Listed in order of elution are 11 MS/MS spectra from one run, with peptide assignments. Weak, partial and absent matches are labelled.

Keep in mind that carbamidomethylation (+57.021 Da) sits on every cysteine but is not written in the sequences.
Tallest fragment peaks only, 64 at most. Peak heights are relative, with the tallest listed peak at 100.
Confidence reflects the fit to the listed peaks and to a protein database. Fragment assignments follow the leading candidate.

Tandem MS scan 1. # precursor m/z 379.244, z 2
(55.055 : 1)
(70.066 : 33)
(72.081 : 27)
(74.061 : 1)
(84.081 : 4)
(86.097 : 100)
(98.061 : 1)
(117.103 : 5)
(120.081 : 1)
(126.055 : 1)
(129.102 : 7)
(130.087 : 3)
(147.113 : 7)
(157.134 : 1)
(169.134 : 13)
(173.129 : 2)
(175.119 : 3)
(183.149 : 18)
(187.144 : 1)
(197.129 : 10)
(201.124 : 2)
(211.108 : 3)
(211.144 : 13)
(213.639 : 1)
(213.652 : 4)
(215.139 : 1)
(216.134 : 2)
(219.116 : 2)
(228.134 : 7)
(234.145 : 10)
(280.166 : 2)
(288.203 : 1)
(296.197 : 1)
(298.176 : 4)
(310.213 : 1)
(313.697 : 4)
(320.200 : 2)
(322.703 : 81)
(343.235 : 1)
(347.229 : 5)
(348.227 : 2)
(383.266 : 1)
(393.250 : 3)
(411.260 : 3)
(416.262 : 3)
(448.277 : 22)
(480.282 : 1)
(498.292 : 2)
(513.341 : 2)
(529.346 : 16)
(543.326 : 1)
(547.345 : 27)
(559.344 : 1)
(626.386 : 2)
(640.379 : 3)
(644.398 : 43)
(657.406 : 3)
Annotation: 147.113 (y1 +K), 234.145 (y2 +S), 347.229 (y3 +I), 448.277 (y4 +T), 547.345 (y5 +V), 644.398 (y6 +P), 322.703 (y6^2+), 211.144 (b2 +LP), 310.213 (b3 +V), 411.260 (b4 +T), 129.102 (y1-H2O), 130.087 (y1-NH3), 216.134 (y2-H2O), 626.386 (y6-H2O), 313.697 (y6-H2O^2+), 393.250 (b4-H2O), 183.149 (a2), 383.266 (a4), 169.134 (int(PV-CO)), 173.129 (int(VT-CO)), 187.144 (int(TI-CO)), 197.129 (int(PV)), 201.124 (int(VT)), 215.139 (int(TI)), 280.166 (int(PVT-H2O)), 298.176 (int(PVT)), 498.292 (int(PVTIS)), 70.066 (imm. P), 72.081 (imm. V), 74.061 (imm. T), 84.081 (imm. K-NH3), 86.097 (imm. L/I)
Suggested sequence: LPVTISK
How sure: 99%

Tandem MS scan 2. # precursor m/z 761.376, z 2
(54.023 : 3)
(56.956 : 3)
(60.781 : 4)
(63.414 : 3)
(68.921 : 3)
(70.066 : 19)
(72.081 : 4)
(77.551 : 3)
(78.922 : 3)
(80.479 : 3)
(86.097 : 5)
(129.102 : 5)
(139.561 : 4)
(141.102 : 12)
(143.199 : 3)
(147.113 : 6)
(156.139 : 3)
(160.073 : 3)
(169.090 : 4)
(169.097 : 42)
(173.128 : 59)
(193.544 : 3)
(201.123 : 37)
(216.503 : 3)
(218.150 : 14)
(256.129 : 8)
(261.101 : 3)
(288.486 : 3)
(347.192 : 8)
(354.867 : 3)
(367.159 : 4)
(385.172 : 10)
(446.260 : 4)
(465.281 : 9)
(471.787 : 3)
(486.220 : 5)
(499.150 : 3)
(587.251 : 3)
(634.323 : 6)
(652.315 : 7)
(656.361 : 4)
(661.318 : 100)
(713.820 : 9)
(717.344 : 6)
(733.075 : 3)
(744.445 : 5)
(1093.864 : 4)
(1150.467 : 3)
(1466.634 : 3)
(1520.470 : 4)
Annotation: 147.113 (y1 +K), 218.150 (y2 +A), 347.192 (y3 +E), 446.260 (y4 +V), 634.323 (y6 +GM), 661.318 (y13^2+), 201.123 (b2 +TV), 129.102 (y1-H2O), 652.315 (y13-H2O^2+), 173.128 (a2), 141.102 (int(PA-CO)), 169.097 (int(PA)), 256.129 (int(PAS)), 385.172 (int(PASE)), 486.220 (int(PASET)), 70.066 (imm. P), 72.081 (imm. V)
Suggested sequence: TVPASETTTGMVEAK
How sure: 90%

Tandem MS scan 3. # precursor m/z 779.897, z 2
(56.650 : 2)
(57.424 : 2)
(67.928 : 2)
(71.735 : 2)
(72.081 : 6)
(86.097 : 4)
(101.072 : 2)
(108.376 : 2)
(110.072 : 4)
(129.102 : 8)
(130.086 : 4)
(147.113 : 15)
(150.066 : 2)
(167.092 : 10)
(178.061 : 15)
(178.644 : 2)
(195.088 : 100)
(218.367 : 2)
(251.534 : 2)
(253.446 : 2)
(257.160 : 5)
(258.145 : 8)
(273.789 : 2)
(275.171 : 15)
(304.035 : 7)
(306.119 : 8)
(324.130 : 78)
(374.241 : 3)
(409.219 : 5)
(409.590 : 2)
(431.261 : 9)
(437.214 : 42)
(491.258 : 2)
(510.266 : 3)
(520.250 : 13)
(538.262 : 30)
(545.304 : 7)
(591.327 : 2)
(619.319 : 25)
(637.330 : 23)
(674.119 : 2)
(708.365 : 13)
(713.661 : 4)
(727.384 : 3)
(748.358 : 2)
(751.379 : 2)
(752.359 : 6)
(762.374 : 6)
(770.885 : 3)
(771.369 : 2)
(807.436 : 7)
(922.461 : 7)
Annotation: 147.113 (y1 +K), 275.171 (y2 +Q), 374.241 (y3 +V), 431.261 (y4 +G), 545.304 (y5 +N), 708.365 (y6 +Y), 807.436 (y7 +V), 922.461 (y8 +D), 751.379 (y13^2+), 195.088 (b2 +GH), 324.130 (b3 +E), 437.214 (b4 +L), 538.262 (b5 +T), 637.330 (b6 +V), 752.359 (b7 +D), 129.102 (y1-H2O), 130.086 (y1-NH3), 257.160 (y2-H2O), 258.145 (y2-NH3), 306.119 (b3-H2O), 520.250 (b5-H2O), 619.319 (b6-H2O), 167.092 (a2), 409.219 (a4), 510.266 (a5), 770.885 (p-H2O^2+), 72.081 (imm. V), 86.097 (imm. L/I), 101.072 (imm. Q), 110.072 (imm. H)
Suggested sequence: GHELTVDVYNGVQK
How sure: 99%

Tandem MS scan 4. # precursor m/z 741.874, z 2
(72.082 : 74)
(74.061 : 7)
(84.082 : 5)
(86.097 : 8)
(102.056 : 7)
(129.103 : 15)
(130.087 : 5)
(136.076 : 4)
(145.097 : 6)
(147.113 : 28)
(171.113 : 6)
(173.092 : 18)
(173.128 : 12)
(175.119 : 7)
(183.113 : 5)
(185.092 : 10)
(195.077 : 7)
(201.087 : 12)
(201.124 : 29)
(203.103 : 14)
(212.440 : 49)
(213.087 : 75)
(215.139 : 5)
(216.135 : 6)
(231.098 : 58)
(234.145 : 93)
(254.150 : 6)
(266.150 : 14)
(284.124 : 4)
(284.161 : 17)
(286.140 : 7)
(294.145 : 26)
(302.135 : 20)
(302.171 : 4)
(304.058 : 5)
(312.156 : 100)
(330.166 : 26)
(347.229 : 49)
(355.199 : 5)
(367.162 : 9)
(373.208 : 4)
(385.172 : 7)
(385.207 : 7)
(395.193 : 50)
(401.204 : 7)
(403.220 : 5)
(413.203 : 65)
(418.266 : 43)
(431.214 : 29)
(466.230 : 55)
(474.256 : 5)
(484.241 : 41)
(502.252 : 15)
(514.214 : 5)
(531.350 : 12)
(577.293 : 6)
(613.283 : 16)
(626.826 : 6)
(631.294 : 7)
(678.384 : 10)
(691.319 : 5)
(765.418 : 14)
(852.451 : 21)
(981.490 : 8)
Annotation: 147.113 (y1 +K), 234.145 (y2 +S), 347.229 (y3 +L), 418.266 (y4 +A), 531.350 (y5 +I), 678.384 (y6 +M(+15.99)), 765.418 (y7 +S), 852.451 (y8 +S), 981.490 (y9 +E), 577.293 (y11^2+ +TA), 626.826 (y12^2+ +V), 231.098 (b2 +ET), 330.166 (b3 +V), 431.214 (b4 +T), 502.252 (b5 +A), 631.294 (b6 +E), 129.103 (y1-H2O), 130.087 (y1-NH3), 216.135 (y2-H2O), 213.087 (b2-H2O), 312.156 (b3-H2O), 413.203 (b4-H2O), 484.241 (b5-H2O), 613.283 (b6-H2O), 102.056 (a1), 203.103 (a2), 302.171 (a3), 403.220 (a4), 474.256 (a5), 145.097 (int(TA-CO)), 173.092 (int(TA)), 173.128 (int(TV-CO)), 183.113 (int(TV-H2O)), 201.087 (int(AE)), 201.124 (int(TV)), 284.124 (int(TAE-H2O)), 302.135 (int(TAE)), 373.208 (int(TVTA)), 401.204 (int(VTAE)), 72.082 (imm. V), 74.061 (imm. T), 84.082 (imm. K-NH3), 86.097 (imm. L/I)
Suggested sequence: ETVTAESSM(+15.99)IALSK
How sure: 99%

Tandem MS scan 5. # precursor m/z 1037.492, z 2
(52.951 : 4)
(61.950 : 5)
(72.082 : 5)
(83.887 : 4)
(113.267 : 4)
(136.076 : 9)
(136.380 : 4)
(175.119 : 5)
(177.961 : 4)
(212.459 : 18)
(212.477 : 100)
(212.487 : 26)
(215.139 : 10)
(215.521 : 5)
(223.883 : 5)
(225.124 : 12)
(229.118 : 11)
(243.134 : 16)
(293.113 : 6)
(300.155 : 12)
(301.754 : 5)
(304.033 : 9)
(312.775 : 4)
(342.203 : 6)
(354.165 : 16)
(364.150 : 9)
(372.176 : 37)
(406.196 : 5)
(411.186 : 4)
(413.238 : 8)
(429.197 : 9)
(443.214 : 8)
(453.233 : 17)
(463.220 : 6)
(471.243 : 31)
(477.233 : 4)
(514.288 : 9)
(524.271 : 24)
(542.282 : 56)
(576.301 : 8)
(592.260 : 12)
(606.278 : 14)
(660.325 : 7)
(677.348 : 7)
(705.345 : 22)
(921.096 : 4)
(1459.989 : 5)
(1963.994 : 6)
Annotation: 175.119 (y1 +R), 243.134 (b2 +EI), 372.176 (b3 +E), 471.243 (b4 +V), 542.282 (b5 +A), 705.345 (b6 +Y), 225.124 (b2-H2O), 354.165 (b3-H2O), 453.233 (b4-H2O), 524.271 (b5-H2O), 215.139 (a2), 514.288 (a5), 677.348 (a6), 229.118 (int(EV)), 300.155 (int(EVA)), 342.203 (int(IEV)), 413.238 (int(IEVA)), 463.220 (int(EVAY)), 72.082 (imm. V), 136.076 (imm. Y)
Suggested sequence: EIEVAYPAASETDYNFVR
How sure: 90%

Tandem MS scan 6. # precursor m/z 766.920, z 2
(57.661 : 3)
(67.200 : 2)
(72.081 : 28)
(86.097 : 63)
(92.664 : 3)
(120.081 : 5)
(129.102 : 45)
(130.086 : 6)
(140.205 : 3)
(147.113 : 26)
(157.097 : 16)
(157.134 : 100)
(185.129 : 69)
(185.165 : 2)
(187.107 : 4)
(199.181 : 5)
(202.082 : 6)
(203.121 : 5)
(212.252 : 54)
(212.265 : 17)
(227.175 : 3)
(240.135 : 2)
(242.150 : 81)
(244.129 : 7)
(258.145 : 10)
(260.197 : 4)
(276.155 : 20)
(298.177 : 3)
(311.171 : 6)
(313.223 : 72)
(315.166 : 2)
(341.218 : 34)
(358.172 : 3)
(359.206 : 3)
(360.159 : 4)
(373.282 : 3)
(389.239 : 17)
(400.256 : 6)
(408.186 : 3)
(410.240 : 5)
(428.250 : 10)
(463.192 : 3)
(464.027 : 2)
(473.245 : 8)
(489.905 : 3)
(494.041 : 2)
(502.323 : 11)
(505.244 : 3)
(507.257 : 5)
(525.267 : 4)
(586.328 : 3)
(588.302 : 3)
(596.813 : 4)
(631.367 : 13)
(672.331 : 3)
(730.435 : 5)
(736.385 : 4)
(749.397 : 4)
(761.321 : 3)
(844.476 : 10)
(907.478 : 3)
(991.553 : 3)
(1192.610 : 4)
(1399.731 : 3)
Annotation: 147.113 (y1 +K), 276.155 (y2 +E), 389.239 (y3 +L), 502.323 (y4 +L), 631.367 (y5 +E), 730.435 (y6 +V), 844.476 (y7 +N), 991.553 (y8 +F), 1192.610 (y10 +SN), 596.813 (y10^2+), 185.129 (b2 +AI), 242.150 (b3 +G), 341.218 (b4 +V), 428.250 (b5 +S), 129.102 (y1-H2O), 130.086 (y1-NH3), 258.145 (y2-H2O), 588.302 (y10-NH3^2+), 410.240 (b5-H2O), 525.267 (b6-NH3), 672.331 (b7-NH3), 157.134 (a2), 313.223 (a4), 400.256 (a5), 157.097 (int(GV)), 187.107 (int(VS)), 199.181 (int(LL-CO)), 202.082 (int(SN)), 227.175 (int(LL)), 244.129 (int(GVS)), 358.172 (int(GVSN)), 463.192 (int(SNFN)), 72.081 (imm. V), 86.097 (imm. L/I), 120.081 (imm. F)
Suggested sequence: AIGVSNFNVELLEK
How sure: 99%

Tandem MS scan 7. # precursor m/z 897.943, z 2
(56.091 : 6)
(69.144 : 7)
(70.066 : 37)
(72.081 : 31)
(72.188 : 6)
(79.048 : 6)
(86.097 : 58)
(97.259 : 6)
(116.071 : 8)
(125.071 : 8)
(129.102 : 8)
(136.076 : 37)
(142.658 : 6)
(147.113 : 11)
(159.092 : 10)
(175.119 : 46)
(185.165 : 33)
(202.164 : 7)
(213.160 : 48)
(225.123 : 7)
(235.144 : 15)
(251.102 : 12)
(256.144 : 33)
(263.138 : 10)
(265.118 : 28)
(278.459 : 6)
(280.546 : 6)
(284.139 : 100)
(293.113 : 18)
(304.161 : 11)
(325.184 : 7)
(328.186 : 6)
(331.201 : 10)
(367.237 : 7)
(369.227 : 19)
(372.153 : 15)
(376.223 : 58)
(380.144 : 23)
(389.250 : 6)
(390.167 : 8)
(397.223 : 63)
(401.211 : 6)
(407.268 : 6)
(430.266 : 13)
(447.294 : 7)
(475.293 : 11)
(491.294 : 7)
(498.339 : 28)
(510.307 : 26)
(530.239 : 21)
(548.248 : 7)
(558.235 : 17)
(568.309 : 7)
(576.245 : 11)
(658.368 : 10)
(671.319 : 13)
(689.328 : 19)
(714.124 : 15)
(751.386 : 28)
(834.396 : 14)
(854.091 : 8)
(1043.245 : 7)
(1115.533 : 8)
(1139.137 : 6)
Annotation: 175.119 (y1 +R), 498.339 (y4 +PLL), 658.368 (y5 +C), 213.160 (b2 +IV), 376.223 (b3 +Y), 475.293 (b4 +V), 185.165 (a2), 447.294 (a4), 70.066 (imm. P), 72.081 (imm. V), 86.097 (imm. L/I), 136.076 (imm. Y)
Suggested sequence: IVYVGDGGNDFCPLLR
How sure: 80%
Looks chimeric with: EYPWIISASDDQTIR, charge 2, m/z 897.44; its peaks: 293.113 (b2), 389.250 (y3), 390.167 (b3), 576.245 (b4), 689.328 (b5), 834.396 (y7)

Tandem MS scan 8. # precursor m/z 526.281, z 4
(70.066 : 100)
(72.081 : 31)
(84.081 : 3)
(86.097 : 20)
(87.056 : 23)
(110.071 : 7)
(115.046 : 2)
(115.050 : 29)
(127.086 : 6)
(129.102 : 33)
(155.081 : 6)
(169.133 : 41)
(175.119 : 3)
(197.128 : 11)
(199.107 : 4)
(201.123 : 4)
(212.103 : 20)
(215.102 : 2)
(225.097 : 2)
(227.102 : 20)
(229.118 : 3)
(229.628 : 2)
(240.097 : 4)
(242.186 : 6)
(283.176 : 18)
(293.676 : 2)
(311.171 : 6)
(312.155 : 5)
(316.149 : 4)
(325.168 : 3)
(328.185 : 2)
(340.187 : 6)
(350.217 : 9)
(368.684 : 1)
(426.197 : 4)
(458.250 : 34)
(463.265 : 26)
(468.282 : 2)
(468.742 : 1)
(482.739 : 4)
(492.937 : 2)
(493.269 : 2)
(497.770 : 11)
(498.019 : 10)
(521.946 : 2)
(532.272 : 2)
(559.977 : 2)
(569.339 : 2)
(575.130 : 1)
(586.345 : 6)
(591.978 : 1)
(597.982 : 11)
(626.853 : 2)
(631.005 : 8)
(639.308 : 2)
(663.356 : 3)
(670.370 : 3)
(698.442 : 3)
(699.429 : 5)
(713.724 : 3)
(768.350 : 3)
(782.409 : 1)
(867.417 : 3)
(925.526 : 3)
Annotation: 175.119 (y1 +R), 458.250 (y3 +PW), 229.628 (y3^2+), 586.345 (y4 +K), 293.676 (y4^2+), 699.429 (y5 +L), 350.217 (y5^2+), 925.526 (y7 +PE), 463.265 (y7^2+), 569.339 (y9^2+ +LV), 626.853 (y10^2+ +D), 670.370 (y11^2+ +S), 492.937 (y12^3+ +H), 782.409 (y13^2+ +S), 521.946 (y13^3+), 597.982 (y15^3+ +DI), 631.005 (y16^3+ +V), 663.356 (y17^3+ +P), 497.770 (y17^4+), 115.050 (b2 +GG), 212.103 (b3 +P), 311.171 (b4 +V), 426.197 (b5 +D), 87.056 (a2), 283.176 (a4), 127.086 (int(GP-CO)), 155.081 (int(GP)), 169.133 (int(PV-CO)), 197.128 (int(PV)), 199.107 (int(PE-CO)), 201.123 (int(IS)), 215.102 (int(VD)), 225.097 (int(SH)), 227.102 (int(PE)), 229.118 (int(DI)), 242.186 (int(LK)), 312.155 (int(PVD)), 316.149 (int(DIS)), 328.185 (int(VDI)), 340.187 (int(PEL)), 468.282 (int(PELK)), 70.066 (imm. P), 72.081 (imm. V), 84.081 (imm. K-NH3), 86.097 (imm. L/I), 110.071 (imm. H), 493.269 (y12^3+ iso1), 498.019 (y17^4+ iso1)
Suggested sequence: GGPVDISHSDLVPELKPWR
How sure: 99%

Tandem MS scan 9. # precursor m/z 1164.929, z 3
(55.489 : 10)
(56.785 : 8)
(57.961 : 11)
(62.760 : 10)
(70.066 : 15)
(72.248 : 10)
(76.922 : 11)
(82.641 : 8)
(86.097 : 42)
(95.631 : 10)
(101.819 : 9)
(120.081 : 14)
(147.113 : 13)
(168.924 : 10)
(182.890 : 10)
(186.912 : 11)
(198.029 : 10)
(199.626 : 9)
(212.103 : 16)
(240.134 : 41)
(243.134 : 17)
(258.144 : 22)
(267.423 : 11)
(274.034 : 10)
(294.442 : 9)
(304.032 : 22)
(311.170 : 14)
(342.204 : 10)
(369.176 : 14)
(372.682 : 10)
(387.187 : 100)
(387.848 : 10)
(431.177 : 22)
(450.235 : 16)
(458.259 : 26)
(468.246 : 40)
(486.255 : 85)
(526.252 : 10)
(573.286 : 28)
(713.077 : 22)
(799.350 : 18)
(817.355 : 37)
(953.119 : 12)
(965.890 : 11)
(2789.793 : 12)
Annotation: 258.144 (b3 +GSL), 387.187 (b4 +E), 486.255 (b5 +V), 573.286 (b6 +S), 817.355 (b8 +DE), 240.134 (b3-H2O), 369.176 (b4-H2O), 468.246 (b5-H2O), 799.350 (b8-H2O), 458.259 (a5), 243.134 (int(LE)), 342.204 (int(LEV)), 431.177 (int(EVSD)), 70.066 (imm. P), 86.097 (imm. L/I)
Suggested sequence: GSLEVSDEPGSLADVAPTILDILGLPKPEEMSGR
How sure: 60%

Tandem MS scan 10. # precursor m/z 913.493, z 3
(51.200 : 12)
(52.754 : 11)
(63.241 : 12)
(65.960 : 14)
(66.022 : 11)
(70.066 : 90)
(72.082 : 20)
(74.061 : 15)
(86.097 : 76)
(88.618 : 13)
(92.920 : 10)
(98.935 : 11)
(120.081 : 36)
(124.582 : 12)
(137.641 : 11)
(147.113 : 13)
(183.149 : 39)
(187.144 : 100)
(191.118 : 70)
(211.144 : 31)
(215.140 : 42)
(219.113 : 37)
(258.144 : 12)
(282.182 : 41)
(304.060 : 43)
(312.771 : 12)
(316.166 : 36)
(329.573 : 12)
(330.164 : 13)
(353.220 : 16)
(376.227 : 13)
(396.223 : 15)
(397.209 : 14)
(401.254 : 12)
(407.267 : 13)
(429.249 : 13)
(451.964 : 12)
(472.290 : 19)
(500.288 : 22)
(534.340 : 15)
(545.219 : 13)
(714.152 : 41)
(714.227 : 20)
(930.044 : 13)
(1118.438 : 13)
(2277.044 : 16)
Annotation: 147.113 (y1 +K), 74.061 (y1^2+), 219.113 (b2 +AF), 316.166 (b3 +P), 429.249 (b4 +L), 500.288 (b5 +A), 191.118 (a2), 401.254 (a4), 472.290 (a5), 282.182 (int(PLA)), 396.223 (int(PLAN)), 70.066 (imm. P), 86.097 (imm. L/I), 120.081 (imm. F)
Suggested sequence: AFPLANAQLTNQILDLIQQAQHYK
How sure: 60%

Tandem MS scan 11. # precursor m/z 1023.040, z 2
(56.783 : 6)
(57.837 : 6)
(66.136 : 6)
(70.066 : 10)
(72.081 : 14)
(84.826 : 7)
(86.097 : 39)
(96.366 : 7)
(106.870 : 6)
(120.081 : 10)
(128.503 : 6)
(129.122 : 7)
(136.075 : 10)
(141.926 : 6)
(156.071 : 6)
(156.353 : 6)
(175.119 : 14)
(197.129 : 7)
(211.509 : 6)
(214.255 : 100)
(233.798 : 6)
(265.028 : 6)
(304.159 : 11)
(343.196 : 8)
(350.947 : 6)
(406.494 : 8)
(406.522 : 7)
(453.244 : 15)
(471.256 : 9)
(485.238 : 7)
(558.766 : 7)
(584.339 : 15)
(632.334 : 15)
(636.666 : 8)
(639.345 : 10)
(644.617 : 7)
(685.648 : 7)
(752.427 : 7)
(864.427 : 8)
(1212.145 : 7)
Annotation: 175.119 (y1 +R), 304.159 (y2 +E), 632.334 (y5 +SLQ), 343.196 (b4), 471.256 (b6 +AG), 584.339 (b7 +L), 453.244 (b6-H2O), 752.427 (b9-H2O), 72.081 (imm. V), 86.097 (imm. L/I)
Suggested sequence: AALSAGLSVIACIGESLQER
How sure: 90%

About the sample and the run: Sample species: Cryptococcus neoformans VNI. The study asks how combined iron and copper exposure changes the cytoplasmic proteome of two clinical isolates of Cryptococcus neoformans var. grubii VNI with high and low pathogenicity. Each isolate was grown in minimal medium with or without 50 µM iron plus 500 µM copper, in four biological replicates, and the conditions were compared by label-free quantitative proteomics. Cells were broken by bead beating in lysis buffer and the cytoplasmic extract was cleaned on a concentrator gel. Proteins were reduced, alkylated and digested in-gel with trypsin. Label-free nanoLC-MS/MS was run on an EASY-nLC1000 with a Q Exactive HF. Recorded for this sample: strain: clinical isolate 2807 (VNI); material: cytoplasmic protein extract of yeast cells; medium: minimal medium. Proteins were cut into peptides with trypsin. Which instrument? Q Exactive HF.